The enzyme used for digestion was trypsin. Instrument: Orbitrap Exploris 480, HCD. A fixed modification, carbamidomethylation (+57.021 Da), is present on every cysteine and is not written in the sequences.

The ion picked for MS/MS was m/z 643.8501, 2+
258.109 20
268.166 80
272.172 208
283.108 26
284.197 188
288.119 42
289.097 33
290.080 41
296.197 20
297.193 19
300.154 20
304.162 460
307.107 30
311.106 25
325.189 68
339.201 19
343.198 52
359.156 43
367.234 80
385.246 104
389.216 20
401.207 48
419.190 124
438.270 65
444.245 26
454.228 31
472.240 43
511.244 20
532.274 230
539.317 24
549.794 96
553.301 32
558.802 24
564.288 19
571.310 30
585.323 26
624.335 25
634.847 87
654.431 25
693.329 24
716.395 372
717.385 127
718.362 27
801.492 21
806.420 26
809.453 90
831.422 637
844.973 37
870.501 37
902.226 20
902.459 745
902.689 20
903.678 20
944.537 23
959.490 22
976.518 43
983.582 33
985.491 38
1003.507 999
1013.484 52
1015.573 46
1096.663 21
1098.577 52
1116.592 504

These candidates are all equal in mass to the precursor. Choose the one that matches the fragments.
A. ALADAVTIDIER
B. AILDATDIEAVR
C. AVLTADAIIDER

AVLTADAIIDER (C). For the b and y ions, the match counts are 2 for A, 1 for B and 12 for C.

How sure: 99%
Identified fragments: internal-ADA 258.109, b3 284.197, internal-TAD 288.119, internal-DAI 300.154, y2 304.162, internal-TADA 359.156, b4-18 367.234, b4 385.246, internal-LTAD 401.207, y3 419.190, b5-18 438.270, y4 532.274, y10-18(2+) 549.794, b6-18 553.301, y10(2+) 558.802, b6 571.310, b7-18 624.335, prec-18(2+) 634.847, y6 716.395, y7 831.422, y8 902.459, y9-18 985.491, y9 1003.507, y10-18 1098.577, y10 1116.592